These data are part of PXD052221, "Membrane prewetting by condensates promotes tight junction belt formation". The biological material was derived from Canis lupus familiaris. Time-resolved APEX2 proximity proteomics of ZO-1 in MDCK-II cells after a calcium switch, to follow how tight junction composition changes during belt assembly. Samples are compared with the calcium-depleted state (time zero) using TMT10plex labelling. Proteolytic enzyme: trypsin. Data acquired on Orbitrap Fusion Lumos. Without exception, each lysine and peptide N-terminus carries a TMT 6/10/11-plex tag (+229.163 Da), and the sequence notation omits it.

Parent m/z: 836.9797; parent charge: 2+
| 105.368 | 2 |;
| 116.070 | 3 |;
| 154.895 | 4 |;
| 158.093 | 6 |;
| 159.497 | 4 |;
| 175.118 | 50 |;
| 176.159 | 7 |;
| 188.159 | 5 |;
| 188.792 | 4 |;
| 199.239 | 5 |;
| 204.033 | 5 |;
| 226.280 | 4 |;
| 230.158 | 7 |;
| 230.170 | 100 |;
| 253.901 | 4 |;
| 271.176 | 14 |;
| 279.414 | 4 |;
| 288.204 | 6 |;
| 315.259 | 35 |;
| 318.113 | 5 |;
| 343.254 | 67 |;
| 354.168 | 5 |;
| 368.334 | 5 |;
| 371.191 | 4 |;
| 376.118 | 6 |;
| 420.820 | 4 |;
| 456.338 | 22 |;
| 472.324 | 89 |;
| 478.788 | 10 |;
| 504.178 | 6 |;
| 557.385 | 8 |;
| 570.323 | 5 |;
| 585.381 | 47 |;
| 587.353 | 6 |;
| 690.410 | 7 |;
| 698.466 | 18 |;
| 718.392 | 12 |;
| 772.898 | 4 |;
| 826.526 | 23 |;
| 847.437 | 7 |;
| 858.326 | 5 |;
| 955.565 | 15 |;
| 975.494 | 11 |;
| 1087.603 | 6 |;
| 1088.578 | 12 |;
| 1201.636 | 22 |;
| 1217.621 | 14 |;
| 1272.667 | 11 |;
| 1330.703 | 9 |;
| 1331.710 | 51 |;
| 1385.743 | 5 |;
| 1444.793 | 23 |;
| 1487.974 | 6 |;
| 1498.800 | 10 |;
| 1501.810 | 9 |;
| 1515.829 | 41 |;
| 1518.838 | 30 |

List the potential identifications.
LLELQEMDALLR
Estimated confidence: 0.99
Also possible: nothing close

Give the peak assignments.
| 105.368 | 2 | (?);
| 116.070 | 3 | (?);
| 154.895 | 4 | (?);
| 158.093 | 6 | (y1-NH3);
| 159.497 | 4 | (?);
| 175.118 | 50 | (y1);
| 176.159 | 7 | (?);
| 188.159 | 5 | (?);
| 188.792 | 4 | (?);
| 199.239 | 5 | (?);
| 204.033 | 5 | (?);
| 226.280 | 4 | (?);
| 230.158 | 7 | (?);
| 230.170 | 100 | (whole tag);
| 253.901 | 4 | (?);
| 271.176 | 14 | (y2-NH3);
| 279.414 | 4 | (?);
| 288.204 | 6 | (y2);
| 315.259 | 35 | (a1);
| 318.113 | 5 | (MDA internal);
| 343.254 | 67 | (b1);
| 354.168 | 5 | (?);
| 368.334 | 5 | (?);
| 371.191 | 4 | (ELQ internal);
| 376.118 | 6 | (EMD internal);
| 420.820 | 4 | (?);
| 456.338 | 22 | (b2);
| 472.324 | 89 | (y4);
| 478.788 | 10 | (?);
| 504.178 | 6 | (QEMD internal);
| 557.385 | 8 | (a3);
| 570.323 | 5 | (y5-NH3);
| 585.381 | 47 | (b3);
| 587.353 | 6 | (y5);
| 690.410 | 7 | (?);
| 698.466 | 18 | (b4);
| 718.392 | 12 | (y6);
| 772.898 | 4 | (?);
| 826.526 | 23 | (b5);
| 847.437 | 7 | (y7);
| 858.326 | 5 | (?);
| 955.565 | 15 | (b6);
| 975.494 | 11 | (y8);
| 1087.603 | 6 | (?);
| 1088.578 | 12 | (y9);
| 1201.636 | 22 | (b8);
| 1217.621 | 14 | (y10);
| 1272.667 | 11 | (b9);
| 1330.703 | 9 | (y11);
| 1331.710 | 51 | (?);
| 1385.743 | 5 | (?);
| 1444.793 | 23 | (?);
| 1487.974 | 6 | (?);
| 1498.800 | 10 | (?);
| 1501.810 | 9 | (?);
| 1515.829 | 41 | (?);
| 1518.838 | 30 | (?)

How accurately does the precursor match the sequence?
m/z calculated: 836.9789. Resulting error: +1.0 ppm.

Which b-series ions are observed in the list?
b1, b2, b3, b4, b5, b6, b8 and b9.

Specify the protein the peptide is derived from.
Integrin beta (ITGB4, A0A8C0M6I2), residues 1062 to 1073.

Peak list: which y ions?
y1, y2, y4, y5, y6, y7, y8, y9, y10 and y11.